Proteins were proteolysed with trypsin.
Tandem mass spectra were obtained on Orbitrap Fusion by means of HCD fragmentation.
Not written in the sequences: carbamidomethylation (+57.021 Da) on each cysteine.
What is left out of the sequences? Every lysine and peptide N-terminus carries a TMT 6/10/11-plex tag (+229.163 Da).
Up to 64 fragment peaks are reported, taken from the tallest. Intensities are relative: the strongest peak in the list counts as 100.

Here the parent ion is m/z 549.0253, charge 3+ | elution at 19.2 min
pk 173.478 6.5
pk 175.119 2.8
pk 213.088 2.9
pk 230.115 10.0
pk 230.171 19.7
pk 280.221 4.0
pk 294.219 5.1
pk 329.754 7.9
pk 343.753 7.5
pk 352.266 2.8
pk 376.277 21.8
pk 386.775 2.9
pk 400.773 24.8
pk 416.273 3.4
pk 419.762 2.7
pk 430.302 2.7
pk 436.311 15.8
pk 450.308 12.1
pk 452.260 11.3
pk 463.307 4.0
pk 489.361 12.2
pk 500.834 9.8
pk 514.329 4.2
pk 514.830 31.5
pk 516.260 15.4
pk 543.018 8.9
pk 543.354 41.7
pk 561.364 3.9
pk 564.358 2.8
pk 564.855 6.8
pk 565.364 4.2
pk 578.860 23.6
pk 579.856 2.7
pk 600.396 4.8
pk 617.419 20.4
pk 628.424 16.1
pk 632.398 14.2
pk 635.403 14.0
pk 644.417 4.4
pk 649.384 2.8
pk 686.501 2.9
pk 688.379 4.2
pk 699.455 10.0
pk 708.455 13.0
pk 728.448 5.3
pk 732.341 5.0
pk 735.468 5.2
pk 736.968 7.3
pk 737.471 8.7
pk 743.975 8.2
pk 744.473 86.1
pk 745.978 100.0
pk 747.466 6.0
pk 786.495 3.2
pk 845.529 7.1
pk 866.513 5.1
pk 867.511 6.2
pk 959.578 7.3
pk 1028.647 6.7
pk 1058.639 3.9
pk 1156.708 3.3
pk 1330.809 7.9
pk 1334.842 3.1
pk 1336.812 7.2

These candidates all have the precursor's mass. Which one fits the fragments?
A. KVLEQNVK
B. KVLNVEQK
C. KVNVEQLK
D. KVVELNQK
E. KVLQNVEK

KVNVEQLK, choice C.

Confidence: high
Marked peaks: tag ion at 230.171, b1^2 at 294.219, b2^2 at 343.753, y1 at 376.277, b3^2 at 400.773, b4^2 at 450.308, y2 at 489.361, b5^2 at 514.830, prec-H2O^3 at 543.018, prec-NH3^3 at 543.354, b6^2 at 578.860, y3-NH3 at 600.396, y3 at 617.419, b7^2 at 635.403, b2 at 686.501, y4-H2O at 728.448, y5 at 845.529, y6 at 959.578, b5 at 1028.647, y7 at 1058.639, b6 at 1156.708